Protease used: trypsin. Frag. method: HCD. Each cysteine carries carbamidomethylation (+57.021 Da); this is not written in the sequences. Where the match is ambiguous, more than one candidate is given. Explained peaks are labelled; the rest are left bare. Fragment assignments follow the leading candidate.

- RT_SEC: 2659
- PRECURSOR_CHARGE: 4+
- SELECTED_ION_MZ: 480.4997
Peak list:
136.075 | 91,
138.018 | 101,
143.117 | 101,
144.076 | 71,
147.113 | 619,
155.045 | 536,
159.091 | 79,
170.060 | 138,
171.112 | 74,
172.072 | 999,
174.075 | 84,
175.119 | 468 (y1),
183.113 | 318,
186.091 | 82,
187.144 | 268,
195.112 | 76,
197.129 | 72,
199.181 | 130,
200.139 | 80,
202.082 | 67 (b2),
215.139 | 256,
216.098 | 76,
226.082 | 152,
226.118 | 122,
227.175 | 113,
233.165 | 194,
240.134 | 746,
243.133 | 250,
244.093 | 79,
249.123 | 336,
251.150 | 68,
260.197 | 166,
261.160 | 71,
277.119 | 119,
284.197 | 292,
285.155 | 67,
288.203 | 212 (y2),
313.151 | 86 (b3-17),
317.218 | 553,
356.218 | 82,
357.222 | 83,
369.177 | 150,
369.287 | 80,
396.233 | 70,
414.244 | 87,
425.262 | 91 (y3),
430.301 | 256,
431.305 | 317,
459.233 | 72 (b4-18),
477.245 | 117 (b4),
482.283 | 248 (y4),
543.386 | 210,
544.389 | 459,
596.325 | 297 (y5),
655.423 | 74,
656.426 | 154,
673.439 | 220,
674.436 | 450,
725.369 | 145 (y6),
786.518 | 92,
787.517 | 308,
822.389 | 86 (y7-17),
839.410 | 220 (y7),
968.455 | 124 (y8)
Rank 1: SNKFLTLFENENGHIR (almost certain, 99%)
Mods: none | Chemical formula: C85H131N25O26 | Monoisotopic mass: 1917.9697 Da | Matched intensity: 17% | Backbone bonds with an ion: 10 of 15 | Observed mass: 1917.970 Da | Order not shown by the fragments: S1-N2, K3-F4, L5-F8